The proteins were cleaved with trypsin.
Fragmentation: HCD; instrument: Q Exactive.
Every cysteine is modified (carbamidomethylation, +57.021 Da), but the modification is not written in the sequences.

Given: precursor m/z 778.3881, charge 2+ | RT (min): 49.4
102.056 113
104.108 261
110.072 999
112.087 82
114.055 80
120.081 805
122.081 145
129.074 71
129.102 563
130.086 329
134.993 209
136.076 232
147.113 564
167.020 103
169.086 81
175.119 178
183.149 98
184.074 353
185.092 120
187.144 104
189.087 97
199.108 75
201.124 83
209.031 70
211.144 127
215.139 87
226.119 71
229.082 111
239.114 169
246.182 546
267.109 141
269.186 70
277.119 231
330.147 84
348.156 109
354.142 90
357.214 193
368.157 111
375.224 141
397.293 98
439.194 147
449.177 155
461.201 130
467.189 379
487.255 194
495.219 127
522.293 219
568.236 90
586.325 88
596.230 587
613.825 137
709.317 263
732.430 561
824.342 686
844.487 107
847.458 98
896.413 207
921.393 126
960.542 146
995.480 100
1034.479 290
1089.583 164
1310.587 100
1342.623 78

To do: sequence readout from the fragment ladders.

The 2+ precursor at m/z 778.3881 corresponds to a neutral mass of 1554.762 Da.

Beginning at water plus a proton (19.018), read the y ions from the C-terminus:
y1 147.113: +128.095 = K
y2 246.182: +99.069 = V
y3 375.224: +129.042 = E
y4 522.293: +147.069 = F
y6 732.430: +210.137 = tentatively L/I + P, order unknown
y7 847.458: +115.028 = D
y8 960.542: +113.084 = L/I
y9 1089.583: +129.041 = E
Beyond the last y ion, up to the whole peptide (MH+): 466.19 = a gap, not read here

b ladder as read from the N-terminus, with a proton (1.007) as the base:
b1 114.055: +113.048 = A with the terminal +42.01
b2 229.082: +115.027 = D
b4 467.189: +238.107 = tentatively H + T, order unknown
b5 596.230: +129.041 = E
b6 709.317: +113.087 = L/I
b7 824.342: +115.025 = D
b8 921.393: +97.051 = P
b9 1034.479: +113.086 = L/I
b11 1310.587: +276.108 = tentatively E + F, order unknown
Beyond the last b ion, up to the whole peptide (MH+, less water): 227.17 = tentatively K + V, order unknown

The steps fix (ac)-AD<gap 238.107>ELDPLFEVK, where a mass stands for residues that they leave open. I and L are not distinguished.

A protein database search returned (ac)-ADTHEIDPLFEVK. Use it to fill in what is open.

The gap of 238.107 is TH, calculated 238.107.
Calculated mass 1554.757 Da; observed 1554.762 Da.

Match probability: 99%
Marked peaks: 102.056 (Imm-E), 110.072 (Imm-H), 114.055 (b1), 120.081 (Imm-F), 129.102 (y1-H2O), 130.086 (y1-NH3), 147.113 (y1), 183.149 (int. PL-CO), 211.144 (int. PL), 229.082 (b2), 239.114 (int. TH), 246.182 (y2), 267.109 (int. HE), 277.119 (int. FE), 354.142 (int. DTH), 357.214 (y3-H2O), 368.157 (int. THE), 375.224 (y3), 439.194 (a4), 449.177 (b4-H2O), 461.201 (b8++), 467.189 (b4), 487.255 (int. PLFE), 495.219 (int. HEID), 522.293 (y4), 568.236 (a5), 586.325 (int. PLFEV), 596.230 (b5), 613.825 (y10++), 709.317 (b6), 732.430 (y6), 824.342 (b7), 847.458 (y7), 921.393 (b8), 960.542 (y8), 1034.479 (b9), 1089.583 (y9), 1310.587 (b11)